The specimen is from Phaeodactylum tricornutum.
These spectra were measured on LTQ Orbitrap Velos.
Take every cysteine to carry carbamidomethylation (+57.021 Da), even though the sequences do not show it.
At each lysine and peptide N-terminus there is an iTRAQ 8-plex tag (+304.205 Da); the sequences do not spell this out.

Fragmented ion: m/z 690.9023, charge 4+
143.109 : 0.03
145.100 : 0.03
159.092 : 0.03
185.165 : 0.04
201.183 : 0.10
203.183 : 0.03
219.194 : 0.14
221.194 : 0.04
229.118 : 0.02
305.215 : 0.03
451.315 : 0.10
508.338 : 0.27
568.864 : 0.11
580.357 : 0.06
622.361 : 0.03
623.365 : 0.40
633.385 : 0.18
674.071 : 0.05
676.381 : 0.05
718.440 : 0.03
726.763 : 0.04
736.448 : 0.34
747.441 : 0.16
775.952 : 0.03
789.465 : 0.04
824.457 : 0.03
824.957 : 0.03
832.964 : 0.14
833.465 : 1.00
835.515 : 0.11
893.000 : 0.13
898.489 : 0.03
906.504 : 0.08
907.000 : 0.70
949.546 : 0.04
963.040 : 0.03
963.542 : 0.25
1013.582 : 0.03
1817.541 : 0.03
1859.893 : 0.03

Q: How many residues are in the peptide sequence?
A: Residue count: 17.

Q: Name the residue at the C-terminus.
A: That is lysine (K).

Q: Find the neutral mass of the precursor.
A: 2759.580 Da, the result of (m/z minus 1.00728) times 4.

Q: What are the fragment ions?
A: 451.315 is y1 +K, 508.338 is y2 +G, 623.365 is y3 +D, 736.448 is y4 +L, 835.515 is y5 +V, 568.864 is b5 2+, 633.385 is b6 2+ +E, 747.441 is b8 2+ +ID, 775.952 is b9 2+ +G, 833.465 is b10 2+ +D, 907.000 is b11 2+ +F, 963.542 is b12 2+ +L, 718.440 is y4-H2O, 824.457 is b10-H2O 2+, 824.957 is b10-NH3 2+, 898.489 is b11-NH3 2+, 229.118 is VE internal, 305.215 is intact tag

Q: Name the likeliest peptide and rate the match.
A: AKQTVEIDGDFLVLDGK, probability 99%

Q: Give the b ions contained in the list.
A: b5, b6, b8, b9, b10, b11 and b12.

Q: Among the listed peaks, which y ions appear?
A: y1, y2, y3, y4 and y5.

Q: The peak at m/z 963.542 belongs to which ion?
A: For m/z 963.542, the assignment is b12 2+: the first 12 residues (AKQTVEIDGDFL), charge 2+.

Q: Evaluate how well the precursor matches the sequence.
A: Theoretical m/z 690.9032; mass error -1.3 ppm.